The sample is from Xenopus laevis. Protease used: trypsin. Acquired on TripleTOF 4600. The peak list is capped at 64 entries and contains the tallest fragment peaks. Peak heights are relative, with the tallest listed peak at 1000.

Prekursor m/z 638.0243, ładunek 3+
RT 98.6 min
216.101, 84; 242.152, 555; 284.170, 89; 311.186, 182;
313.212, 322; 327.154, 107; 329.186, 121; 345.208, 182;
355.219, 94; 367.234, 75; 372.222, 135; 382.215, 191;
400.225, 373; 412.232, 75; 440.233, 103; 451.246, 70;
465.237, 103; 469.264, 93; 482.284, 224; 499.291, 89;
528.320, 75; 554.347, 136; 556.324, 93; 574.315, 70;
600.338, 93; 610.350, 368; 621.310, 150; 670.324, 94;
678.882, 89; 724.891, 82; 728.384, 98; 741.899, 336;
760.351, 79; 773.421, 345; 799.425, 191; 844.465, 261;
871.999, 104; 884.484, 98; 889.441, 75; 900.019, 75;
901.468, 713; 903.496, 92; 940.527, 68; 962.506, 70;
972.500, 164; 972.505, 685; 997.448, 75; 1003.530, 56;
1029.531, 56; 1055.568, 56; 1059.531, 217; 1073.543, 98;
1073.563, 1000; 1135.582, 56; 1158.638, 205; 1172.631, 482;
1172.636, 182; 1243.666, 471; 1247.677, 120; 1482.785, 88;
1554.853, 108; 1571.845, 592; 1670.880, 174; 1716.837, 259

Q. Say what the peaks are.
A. 482.284 y4 | 610.350 y6 | 773.421 y7 | 844.465 y8 | 901.468 y9 | 451.246 y9++ | 972.500 y10 | 1073.543 y11 | 1172.631 y12 | 1243.666 y13 | 678.882 y14++ | 1571.845 y17 | 1670.880 y18 | 242.152 b3 | 216.101 internal SGA | 329.186 internal SGAL

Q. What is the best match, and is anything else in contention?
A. LGAVSGALAVTAGAYGAHGLR
Estimated confidence: 99%

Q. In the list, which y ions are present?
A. y4, y6, y7, y8, y9, y10, y11, y12, y13, y14, y17 and y18.

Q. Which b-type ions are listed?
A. b3.